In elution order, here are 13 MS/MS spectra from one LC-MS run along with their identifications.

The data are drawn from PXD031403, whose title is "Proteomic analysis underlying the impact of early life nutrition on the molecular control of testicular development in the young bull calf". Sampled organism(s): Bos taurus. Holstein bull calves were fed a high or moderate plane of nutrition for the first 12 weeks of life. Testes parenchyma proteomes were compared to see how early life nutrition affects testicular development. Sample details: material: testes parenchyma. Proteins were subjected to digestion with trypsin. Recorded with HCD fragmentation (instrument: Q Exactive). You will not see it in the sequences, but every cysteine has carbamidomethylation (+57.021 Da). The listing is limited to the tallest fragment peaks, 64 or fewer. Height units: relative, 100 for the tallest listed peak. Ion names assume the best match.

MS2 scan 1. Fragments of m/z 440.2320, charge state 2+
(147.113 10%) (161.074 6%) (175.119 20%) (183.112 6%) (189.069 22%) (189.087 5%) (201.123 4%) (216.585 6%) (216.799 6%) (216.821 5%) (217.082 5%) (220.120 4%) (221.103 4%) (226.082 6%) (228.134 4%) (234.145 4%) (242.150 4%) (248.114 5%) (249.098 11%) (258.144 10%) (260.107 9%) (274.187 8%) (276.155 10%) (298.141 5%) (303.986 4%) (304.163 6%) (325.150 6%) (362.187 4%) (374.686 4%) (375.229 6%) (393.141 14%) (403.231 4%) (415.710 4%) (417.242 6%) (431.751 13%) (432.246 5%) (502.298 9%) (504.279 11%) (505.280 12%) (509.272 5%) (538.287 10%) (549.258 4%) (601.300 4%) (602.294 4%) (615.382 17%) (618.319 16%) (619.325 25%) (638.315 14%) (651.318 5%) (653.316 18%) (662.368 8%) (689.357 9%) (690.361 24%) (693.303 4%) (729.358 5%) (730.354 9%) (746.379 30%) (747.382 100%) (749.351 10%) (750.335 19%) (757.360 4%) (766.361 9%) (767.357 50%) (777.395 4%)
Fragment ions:
147.113	y1 +K
234.145	y2 +S
509.272	y5 +AFG
638.315	y6 +E
242.150	b2 +IQ
749.351	y7-NH3
374.686	y7-H2O^2+
Leading candidate: IQEAFGSK
Posterior probability: 0.90
Explained intensity: 7%
Apparently also in the isolation window: MGANSLER, charge 2, m/z 439.21; its peaks: y1 175.119, b2 189.069, b3 260.107, y2 304.163, y3 417.242, y4 504.279, y5 618.319, y6 689.357, y7 746.379

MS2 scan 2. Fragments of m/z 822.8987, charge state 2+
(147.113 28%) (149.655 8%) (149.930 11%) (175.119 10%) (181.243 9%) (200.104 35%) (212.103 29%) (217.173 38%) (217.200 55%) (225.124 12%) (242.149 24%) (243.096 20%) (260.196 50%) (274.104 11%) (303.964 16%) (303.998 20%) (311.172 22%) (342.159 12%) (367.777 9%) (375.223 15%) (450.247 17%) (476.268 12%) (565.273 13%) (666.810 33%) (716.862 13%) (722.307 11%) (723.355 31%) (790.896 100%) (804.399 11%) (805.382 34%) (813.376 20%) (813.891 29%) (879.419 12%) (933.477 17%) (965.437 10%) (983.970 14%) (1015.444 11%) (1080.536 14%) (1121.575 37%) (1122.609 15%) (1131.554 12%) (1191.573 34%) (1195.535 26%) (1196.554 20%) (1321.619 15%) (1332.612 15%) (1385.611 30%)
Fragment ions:
147.113	y1 +K
260.196	y2 +L
375.223	y3 +D
476.268	y4 +T
1080.536	y9
1195.535	y10 +D
1332.612	y11 +H
666.810	y11^2+
723.355	y12^2+ +L
200.104	b2 +AQ
450.247	b4 +LH
565.273	b5 +D
1385.611	b12
1131.554	y10-CH4SO
790.896	precursor-CH4SO^2+
813.891	precursor-H2O^2+
Leading candidate: AQLHDTNM[Oxidation]ELTDLK
Posterior probability: 0.99
Explained intensity: 44%; Species: Bos taurus

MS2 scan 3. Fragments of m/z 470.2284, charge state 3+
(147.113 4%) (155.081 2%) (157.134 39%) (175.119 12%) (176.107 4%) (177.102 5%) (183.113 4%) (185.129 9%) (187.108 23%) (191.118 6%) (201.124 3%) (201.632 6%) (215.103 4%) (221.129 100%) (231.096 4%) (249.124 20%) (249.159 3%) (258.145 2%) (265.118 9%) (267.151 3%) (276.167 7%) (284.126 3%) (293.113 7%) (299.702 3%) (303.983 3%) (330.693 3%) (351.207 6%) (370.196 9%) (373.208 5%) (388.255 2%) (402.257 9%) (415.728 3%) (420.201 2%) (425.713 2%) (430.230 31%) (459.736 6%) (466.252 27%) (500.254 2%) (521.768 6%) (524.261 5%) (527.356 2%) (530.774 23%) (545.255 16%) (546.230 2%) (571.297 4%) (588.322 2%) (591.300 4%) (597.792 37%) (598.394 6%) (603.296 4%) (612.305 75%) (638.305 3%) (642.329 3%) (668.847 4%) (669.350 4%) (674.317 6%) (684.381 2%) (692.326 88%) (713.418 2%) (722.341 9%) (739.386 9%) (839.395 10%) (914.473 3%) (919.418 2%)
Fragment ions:
175.119	y1 +R
276.167	y2 +T
330.693	y5^2+ +VRE
459.736	y7^2+ +EE
524.261	y8^2+ +E
597.792	y9^2+ +F
215.103	b2 +DV
187.108	a2
Leading candidate: DVFEEEVRETR
Posterior probability: 0.90
Explained intensity: 13%; Species: Bos taurus
Apparently also in the isolation window: TFFDGPEK, charge 2, m/z 470.73; its peaks: y1 147.113, b2 249.124, y3 373.208, y4 430.230, y5 545.255, y6 692.326, y7 839.395

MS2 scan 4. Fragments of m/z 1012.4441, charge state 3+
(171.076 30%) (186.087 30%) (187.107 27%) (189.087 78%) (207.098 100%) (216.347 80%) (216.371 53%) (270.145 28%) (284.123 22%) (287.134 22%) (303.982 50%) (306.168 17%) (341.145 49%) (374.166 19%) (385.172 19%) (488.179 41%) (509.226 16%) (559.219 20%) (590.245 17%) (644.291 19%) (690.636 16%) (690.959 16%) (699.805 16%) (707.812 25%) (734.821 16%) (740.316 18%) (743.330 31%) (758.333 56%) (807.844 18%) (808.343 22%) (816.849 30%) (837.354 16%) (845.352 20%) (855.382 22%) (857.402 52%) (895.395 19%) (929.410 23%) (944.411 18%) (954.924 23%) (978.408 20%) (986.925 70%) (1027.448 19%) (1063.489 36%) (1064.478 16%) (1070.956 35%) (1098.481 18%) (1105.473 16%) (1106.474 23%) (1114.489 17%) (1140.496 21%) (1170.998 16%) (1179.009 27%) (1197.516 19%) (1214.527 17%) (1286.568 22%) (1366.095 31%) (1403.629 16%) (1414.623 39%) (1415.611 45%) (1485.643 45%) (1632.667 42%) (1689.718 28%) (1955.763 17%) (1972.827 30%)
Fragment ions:
207.098	y2 +ST
306.168	y3 +V
895.395	y9
1063.489	y11 +PA
1403.629	y15
1286.568	b12
1414.623	b13 +Q
707.812	b13^2+
1485.643	b14 +A
743.330	b14^2+
1632.667	b15 +M[Oxidation]
816.849	b15^2+
1689.718	b16 +G
845.352	b16^2+
929.410	b18^2+ +PA
1972.827	b19 +D
986.925	b19^2+
1070.956	b21^2+ +PA
1114.489	b22^2+ +S
1179.009	b23^2+ +E
189.087	y2-H2O
1214.527	y25-H2O^2+
734.821	b14-NH3^2+
807.844	b15-H2O^2+
808.343	b15-NH3^2+
978.408	b19-NH3^2+
1105.473	b22-H2O^2+
186.087	internal GQ
187.107	internal VS
284.123	internal PAD
287.134	internal TGQ
341.145	internal GPAD
374.166	internal STGQ
385.172	internal PASE
Leading candidate: YTDLPHGATSENQAM[Oxidation]GPADPASESTGQVST
Posterior probability: 0.90
Explained intensity: 56%; Species: Bos taurus

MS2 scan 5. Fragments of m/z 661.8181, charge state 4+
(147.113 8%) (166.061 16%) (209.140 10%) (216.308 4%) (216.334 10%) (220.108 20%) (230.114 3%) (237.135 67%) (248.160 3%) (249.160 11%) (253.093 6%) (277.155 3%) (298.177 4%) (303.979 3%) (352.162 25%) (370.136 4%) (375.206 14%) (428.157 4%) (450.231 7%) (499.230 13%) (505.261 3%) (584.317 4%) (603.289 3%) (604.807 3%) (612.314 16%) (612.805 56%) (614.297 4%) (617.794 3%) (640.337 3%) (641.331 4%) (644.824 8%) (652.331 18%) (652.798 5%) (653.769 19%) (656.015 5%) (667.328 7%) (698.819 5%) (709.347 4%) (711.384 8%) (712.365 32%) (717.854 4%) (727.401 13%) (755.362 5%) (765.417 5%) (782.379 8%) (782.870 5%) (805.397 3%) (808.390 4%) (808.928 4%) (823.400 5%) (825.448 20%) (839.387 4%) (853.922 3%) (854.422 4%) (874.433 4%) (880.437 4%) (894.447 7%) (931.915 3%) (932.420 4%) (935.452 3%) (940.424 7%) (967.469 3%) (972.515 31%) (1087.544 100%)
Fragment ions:
147.113	y1 +K
248.160	y2 +T
505.261	y4 +QE
652.331	y5 +F
765.417	y6 +I
880.437	y7 +D
967.469	y8 +S
230.114	b2 +TQ
894.447	b7
603.289	b10^2+ +PDV
667.328	b11^2+ +Q
717.854	b12^2+ +T
782.379	b13^2+ +E
839.387	b14^2+ +N
940.424	b16^2+ +SD
709.347	b12-NH3^2+
931.915	b16-NH3^2+
932.420	b16-NH3^2+ isotope
Leading candidate: TQLHEERPDVQTENSDIFQETK
Posterior probability: 0.90
Explained intensity: 14%; Species: Bos taurus

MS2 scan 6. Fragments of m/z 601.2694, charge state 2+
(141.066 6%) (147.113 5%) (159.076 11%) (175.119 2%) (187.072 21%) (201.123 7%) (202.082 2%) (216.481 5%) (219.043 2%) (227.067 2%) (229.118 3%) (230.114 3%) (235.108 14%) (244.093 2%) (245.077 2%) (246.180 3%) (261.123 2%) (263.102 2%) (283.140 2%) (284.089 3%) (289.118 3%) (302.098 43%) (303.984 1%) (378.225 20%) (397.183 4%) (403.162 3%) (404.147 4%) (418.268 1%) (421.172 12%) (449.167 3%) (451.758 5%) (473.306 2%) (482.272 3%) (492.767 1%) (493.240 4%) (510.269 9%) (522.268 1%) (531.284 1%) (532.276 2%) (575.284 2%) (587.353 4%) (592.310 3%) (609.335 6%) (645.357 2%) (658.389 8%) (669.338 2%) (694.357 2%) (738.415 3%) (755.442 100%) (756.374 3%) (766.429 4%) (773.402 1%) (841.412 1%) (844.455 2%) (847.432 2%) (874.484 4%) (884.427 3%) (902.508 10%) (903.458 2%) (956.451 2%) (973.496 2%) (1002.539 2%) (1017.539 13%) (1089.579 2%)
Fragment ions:
175.119	y1 +R
531.284	y4 +IQD
694.357	y5 +Y
841.412	y6 +F
956.451	y7 +D
Leading candidate: MNDFYIQDR
Posterior probability: 0.90
Explained intensity: 2%; Species: Bos taurus
Apparently also in the isolation window: DLEAQIEAANK, charge 2, m/z 601.31; its peaks: y1 147.113, b2 229.118, y5 532.276, y6 645.357, y8 844.455, y9 973.496

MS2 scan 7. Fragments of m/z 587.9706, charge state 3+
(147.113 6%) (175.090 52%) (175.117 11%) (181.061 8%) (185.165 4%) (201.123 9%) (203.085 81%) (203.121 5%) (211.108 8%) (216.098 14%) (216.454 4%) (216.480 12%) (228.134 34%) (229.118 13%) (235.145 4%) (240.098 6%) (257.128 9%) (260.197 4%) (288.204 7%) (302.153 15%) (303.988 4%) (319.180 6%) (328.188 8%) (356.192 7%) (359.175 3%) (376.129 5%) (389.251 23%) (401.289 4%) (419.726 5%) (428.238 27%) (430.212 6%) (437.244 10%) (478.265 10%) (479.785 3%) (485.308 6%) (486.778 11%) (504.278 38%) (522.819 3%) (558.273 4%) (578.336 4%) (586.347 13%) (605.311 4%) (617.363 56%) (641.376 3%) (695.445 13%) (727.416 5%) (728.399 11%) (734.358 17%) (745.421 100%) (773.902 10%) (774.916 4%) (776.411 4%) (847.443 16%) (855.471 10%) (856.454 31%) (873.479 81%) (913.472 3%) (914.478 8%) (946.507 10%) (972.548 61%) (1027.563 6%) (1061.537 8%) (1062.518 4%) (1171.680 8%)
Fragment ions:
147.113	y1 +K
260.197	y2 +L
485.308	y4 +PQ
695.445	y6 +PL
1171.680	y10
586.347	y10^2+
773.902	y13^2+ +CSQ
216.098	b2 +SQ
376.129	b3 +C
Leading candidate: SQCSQPELHPLPQLK
Posterior probability: 0.90
Explained intensity: 8%; Species: Bos taurus
Apparently also in the isolation window: LDVIEETVEK, charge 2, m/z 587.81; its peaks: b2 229.118, b3 328.188, y5 605.311, y6 734.358, y7 847.443, y8 946.507, y9 1061.537

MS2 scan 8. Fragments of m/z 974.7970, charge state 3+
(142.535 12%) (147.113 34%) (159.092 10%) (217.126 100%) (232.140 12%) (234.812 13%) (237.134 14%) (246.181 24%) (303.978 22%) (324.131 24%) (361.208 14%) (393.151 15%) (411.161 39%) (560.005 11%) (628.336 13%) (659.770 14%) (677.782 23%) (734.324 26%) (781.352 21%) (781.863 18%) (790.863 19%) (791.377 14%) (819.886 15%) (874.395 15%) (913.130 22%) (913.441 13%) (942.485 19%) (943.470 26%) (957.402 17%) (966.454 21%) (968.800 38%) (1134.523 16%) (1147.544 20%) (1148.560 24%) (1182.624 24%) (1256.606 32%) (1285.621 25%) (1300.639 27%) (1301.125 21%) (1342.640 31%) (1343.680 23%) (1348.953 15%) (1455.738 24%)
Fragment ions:
147.113	y1 +K
246.181	y2 +V
361.208	y3 +D
1285.621	y12
1342.640	y13 +G
1455.738	y14 +L
1256.606	y24^2+
324.131	b3 +EGH
411.161	b4 +S
677.782	b13^2+
734.324	b14^2+ +L
790.863	b15^2+ +L
393.151	b4-H2O
781.863	b15-H2O^2+
968.800	precursor-H2O^3+
Leading candidate: EGHSPEGSTATYHLLGPQEEGEGVVDVK
Posterior probability: 0.90
Explained intensity: 40%; Species: Bos taurus

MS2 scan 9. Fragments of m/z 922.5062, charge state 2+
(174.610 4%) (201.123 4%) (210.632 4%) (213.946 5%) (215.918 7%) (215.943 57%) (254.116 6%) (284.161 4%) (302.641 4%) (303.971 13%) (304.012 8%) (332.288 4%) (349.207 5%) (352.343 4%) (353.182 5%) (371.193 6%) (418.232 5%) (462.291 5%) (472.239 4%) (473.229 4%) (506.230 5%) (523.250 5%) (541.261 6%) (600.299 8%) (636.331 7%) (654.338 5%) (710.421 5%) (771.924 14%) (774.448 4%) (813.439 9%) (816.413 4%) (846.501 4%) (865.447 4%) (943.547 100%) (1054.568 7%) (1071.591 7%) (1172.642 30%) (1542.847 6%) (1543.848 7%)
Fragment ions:
349.207	y3 +TTK
462.291	y4 +L
846.501	y8
943.547	y9 +P
1071.591	y10 +Q
1172.642	y11 +T
1542.847	y15
771.924	y15^2+
201.123	b2 +IS
1054.568	y10-NH3
813.439	y16-H2O^2+
284.161	b3-H2O
654.338	b7-H2O
371.193	internal PSSV
472.239	internal PSSVT
600.299	internal PSSVTQ
1543.848	y15 isotope
Leading candidate: ISTPSSVTQPPSSLLTTK
Posterior probability: 0.90
Explained intensity: 57%; Species: Bos taurus

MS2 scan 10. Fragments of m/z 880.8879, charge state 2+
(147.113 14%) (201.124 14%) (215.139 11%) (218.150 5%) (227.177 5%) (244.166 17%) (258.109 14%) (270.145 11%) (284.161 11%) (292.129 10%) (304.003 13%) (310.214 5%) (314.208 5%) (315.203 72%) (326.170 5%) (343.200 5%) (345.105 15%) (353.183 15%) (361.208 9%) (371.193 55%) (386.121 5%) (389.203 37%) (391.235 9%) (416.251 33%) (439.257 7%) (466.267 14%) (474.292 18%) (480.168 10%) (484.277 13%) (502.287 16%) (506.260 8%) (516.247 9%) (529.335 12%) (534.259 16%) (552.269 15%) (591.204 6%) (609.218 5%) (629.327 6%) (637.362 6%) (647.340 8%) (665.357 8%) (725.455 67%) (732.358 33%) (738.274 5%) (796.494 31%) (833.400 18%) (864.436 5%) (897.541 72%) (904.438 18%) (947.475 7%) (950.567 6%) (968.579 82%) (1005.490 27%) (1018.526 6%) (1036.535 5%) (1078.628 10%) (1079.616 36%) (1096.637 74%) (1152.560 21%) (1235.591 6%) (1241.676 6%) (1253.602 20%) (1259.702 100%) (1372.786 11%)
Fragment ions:
147.113	y1 +K
244.166	y2 +P
391.235	y3 +F
506.260	y4 +D
732.358	y6 +PE
833.400	y7 +T
904.438	y8 +A
1005.490	y9 +T
1152.560	y10 +F
1253.602	y11 +T
345.105	b4
609.218	b6 +YT
1235.591	y11-H2O
591.204	b6-H2O
738.274	b7-H2O
Leading candidate: DDGGYTFTATPEDFPK
Posterior probability: 0.99
Explained intensity: 18%; Species: Bos taurus
Apparently also in the isolation window: ISSTLYQATAPVLTPAK, charge 2, m/z 880.99; its peaks: b2 201.124, y2 218.150, y3 315.203, b4 389.203, y4 416.251, b5 502.287, y5 529.335, y7 725.455, y8 796.494, y9 897.541, y10 968.579, b10 1036.535, y11 1096.637, y12 1259.702, y13 1372.786

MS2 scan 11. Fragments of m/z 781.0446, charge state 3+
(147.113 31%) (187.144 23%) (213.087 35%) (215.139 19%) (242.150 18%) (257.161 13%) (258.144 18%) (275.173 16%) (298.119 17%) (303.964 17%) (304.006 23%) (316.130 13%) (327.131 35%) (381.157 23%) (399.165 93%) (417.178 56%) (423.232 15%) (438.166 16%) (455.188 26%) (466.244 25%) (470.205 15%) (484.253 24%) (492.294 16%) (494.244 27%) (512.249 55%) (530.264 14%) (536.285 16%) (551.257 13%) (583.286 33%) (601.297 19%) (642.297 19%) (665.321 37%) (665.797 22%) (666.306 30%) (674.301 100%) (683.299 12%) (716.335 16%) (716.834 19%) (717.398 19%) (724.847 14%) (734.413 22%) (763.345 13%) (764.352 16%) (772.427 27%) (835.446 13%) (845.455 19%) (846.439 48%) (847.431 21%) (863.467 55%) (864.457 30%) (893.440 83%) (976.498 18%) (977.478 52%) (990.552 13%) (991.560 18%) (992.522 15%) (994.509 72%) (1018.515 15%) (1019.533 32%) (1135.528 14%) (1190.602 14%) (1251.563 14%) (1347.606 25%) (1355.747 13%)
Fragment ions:
147.113	y1 +K
275.173	y2 +Q
536.285	y4 +NF
665.321	y5 +E
893.440	y7 +LD
1135.528	y9 +NQ
1347.606	y11 +PD
674.301	y11^2+
242.150	b2 +QL
492.294	b4 +LH
734.413	b6 +LE
863.467	b7 +E
994.509	b8 +M
724.847	b12^2+
257.161	y2-H2O
258.144	y2-NH3
665.797	y11-NH3^2+
717.398	b6-NH3
845.455	b7-H2O
846.439	b7-NH3
423.232	b7-H2O^2+
976.498	b8-H2O
977.478	b8-NH3
716.335	b12-NH3^2+
213.087	internal PD
327.131	internal PDN
455.188	internal PDNQ
683.299	internal PDNQLD
716.834	b12-NH3^2+ isotope
Leading candidate: QLLHLEEMPDNQLDENFQK
Posterior probability: 0.99
Explained intensity: 52%; Species: Bos taurus

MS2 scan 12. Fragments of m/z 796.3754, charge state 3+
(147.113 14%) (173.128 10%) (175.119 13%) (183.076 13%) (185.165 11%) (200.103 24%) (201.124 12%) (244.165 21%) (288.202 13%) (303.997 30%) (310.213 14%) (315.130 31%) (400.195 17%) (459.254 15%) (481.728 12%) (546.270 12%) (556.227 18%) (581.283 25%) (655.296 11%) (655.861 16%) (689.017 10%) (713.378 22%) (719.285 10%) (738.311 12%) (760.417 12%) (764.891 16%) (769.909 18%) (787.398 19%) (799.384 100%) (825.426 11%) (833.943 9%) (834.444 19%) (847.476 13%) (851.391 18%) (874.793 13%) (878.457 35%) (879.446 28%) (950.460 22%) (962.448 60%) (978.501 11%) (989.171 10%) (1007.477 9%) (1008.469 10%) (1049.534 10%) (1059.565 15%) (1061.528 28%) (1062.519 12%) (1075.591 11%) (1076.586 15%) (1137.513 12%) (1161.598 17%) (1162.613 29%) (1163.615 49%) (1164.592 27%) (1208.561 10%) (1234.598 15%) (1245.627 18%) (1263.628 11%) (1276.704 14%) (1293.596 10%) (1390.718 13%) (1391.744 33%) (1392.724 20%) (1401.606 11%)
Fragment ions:
147.113	y1 +K
244.165	y2 +P
799.384	y7
400.195	y7^2+
962.448	y8 +Y
481.728	y8^2+
1061.528	y9 +V
1208.561	y10 +M[Oxidation]
738.311	b6
851.391	b7 +I
950.460	b8 +V
1007.477	b9 +G
556.227	internal PEEAE
Leading candidate: DPNTYFIVGTAM[Oxidation]VYPEEAEPK
Posterior probability: 0.99
Explained intensity: 28%; Species: Bos taurus

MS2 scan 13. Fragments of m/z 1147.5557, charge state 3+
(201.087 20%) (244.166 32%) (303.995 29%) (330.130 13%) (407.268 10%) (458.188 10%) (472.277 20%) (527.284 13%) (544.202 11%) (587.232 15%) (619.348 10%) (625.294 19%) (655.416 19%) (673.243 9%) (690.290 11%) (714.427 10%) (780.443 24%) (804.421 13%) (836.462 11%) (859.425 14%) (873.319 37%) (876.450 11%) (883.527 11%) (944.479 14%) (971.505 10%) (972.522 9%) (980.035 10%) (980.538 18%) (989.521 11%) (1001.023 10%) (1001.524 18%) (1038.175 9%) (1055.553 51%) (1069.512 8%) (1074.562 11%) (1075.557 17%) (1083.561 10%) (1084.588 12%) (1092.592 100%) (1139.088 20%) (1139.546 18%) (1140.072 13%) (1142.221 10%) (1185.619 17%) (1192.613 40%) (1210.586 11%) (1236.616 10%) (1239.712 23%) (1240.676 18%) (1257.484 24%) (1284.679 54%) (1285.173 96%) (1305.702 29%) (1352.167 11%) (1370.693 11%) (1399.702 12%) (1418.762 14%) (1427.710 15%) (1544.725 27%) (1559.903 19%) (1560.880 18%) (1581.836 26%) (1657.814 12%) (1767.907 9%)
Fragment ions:
244.166	y2 +PK
655.416	y6
883.527	y8 +LD
1559.903	y14
780.443	y14^2+
980.035	y19^2+
1092.592	y22^2+ +PGA
1185.619	y24^2+ +GE
1284.679	y26^2+ +PT
1370.693	y28^2+ +GD
1427.710	y30^2+ +GG
201.087	b2 +AE
330.130	b3 +E
458.188	b5 +AG
587.232	b6 +E
873.319	b10
1257.484	b14
836.462	y15-NH3^2+
980.538	y19^2+ isotope
1285.173	y26^2+ isotope
Leading candidate: AEEAGEGGGDPTGEPGAGGGVEPSLEHLLDIQGLPK
Posterior probability: 0.90
Explained intensity: 45%; Species: Bos taurus